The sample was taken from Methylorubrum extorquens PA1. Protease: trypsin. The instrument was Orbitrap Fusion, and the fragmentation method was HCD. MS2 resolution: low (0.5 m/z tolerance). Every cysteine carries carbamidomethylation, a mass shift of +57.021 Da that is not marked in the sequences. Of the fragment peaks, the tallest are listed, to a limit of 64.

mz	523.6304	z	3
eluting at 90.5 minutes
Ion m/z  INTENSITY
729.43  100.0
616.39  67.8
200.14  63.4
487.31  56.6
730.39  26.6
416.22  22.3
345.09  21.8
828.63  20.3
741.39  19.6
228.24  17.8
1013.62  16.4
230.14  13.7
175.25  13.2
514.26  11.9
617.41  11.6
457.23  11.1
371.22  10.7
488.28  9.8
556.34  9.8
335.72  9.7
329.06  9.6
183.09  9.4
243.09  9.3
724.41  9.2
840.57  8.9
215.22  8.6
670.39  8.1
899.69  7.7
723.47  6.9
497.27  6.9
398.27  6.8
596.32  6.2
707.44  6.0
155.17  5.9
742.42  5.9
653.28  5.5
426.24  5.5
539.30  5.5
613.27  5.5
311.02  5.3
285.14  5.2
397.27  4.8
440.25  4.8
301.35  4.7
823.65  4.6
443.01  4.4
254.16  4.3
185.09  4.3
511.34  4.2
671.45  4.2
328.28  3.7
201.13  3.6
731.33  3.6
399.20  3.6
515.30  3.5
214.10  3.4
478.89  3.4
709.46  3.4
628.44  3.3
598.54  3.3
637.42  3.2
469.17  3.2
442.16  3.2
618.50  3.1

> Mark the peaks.
175.25 is y1 +R; 416.22 is y4 +AGL; 487.31 is y5 +A; 616.39 is y6 +E; 729.43 is y7 +I; 828.63 is y8 +V; 899.69 is y9 +A; 1013.62 is y10 +N; 228.24 is b2 +NI; 329.06 is b3 +T; 457.23 is b5 +GA; 556.34 is b6 +V; 670.39 is b7 +N; 335.72 is b7^2; 741.39 is b8 +A; 371.22 is b8^2; 840.57 is b9 +V; 328.28 is y3-NH3; 398.27 is y4-H2O; 440.25 is b5-NH3; 539.30 is b6-NH3; 724.41 is b8-NH3; 200.14 is a2; 488.28 is y5+i; 617.41 is y6+i; 730.39 is y7+i; 742.42 is b8+i

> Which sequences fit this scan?
NITGAVNAVIEAAGLR [confident]

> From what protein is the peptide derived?
Nucleoside diphosphate kinase (ndk, A9W4A4), residues 18 to 33.

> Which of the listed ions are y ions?
y1, y4, y5, y6, y7, y8, y9 and y10.

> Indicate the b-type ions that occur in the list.
b2, b3, b5, b6, b7, b8 and b9.